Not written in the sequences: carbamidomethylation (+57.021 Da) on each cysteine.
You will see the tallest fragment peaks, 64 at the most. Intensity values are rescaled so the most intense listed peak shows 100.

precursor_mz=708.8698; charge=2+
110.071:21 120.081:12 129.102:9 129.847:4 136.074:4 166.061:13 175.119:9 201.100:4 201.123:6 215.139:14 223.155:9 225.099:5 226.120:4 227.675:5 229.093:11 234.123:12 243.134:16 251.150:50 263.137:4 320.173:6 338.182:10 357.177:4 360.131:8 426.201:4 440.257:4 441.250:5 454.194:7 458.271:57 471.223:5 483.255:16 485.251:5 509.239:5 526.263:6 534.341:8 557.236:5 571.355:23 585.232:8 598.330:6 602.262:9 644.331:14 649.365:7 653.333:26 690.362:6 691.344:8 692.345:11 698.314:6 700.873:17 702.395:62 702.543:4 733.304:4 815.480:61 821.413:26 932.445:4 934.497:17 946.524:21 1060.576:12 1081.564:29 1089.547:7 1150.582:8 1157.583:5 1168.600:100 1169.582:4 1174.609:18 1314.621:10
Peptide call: LENNMLMLPSVR (confidence 0.99)
Modified residues: none | Molecular formula: C60H105N17O18S2 | Monoisotopic mass: 1415.7265 Da | Bond coverage: 8 of 11 | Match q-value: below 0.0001 | Order not shown by the fragments: L1-E2, P9-V11
Interpreted peaks:
110.071 21 ?
120.081 12 ?
129.102 9 ?
129.847 4 ?
136.074 4 ?
166.061 13 ?
175.119 9 y1
201.100 4 ?
201.123 6 ?
215.139 14 a2
223.155 9 ?
225.099 5 ?
226.120 4 ?
227.675 5 ?
229.093 11 ?
234.123 12 ?
243.134 16 b2
251.150 50 ?
263.137 4 ?
320.173 6 ?
338.182 10 ?
357.177 4 b3
360.131 8 int. NNM
426.201 4 ?
440.257 4 y4-18
441.250 5 y4-17
454.194 7 b4-17
458.271 57 y4
471.223 5 b4
483.255 16 ?
485.251 5 ?
509.239 5 ?
526.263 6 ?
534.341 8 ?
557.236 5 ?
571.355 23 y5
585.232 8 b5-17
598.330 6 ?
602.262 9 b5
644.331 14 ?
649.365 7 ?
653.333 26 ?
690.362 6 ?
691.344 8 ?
692.345 11 ?
698.314 6 b6-17
700.873 17 ?
702.395 62 y6
702.543 4 ?
733.304 4 ?
815.480 61 y7
821.413 26 ?
932.445 4 ?
934.497 17 ?
946.524 21 y8
1060.576 12 y9
1081.564 29 ?
1089.547 7 ?
1150.582 8 ?
1157.583 5 y10-17
1168.600 100 ?
1169.582 4 ?
1174.609 18 y10
1314.621 10 ?

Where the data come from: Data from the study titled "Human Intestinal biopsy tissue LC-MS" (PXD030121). The material is from Homo sapiens. The sample: material: colon biopsy tissue; clinical group: severe ulcerative colitis; treatment: none (no infliximab history). Digest: trypsin. Which instrument and fragmentation? Orbitrap Exploris 480 and HCD.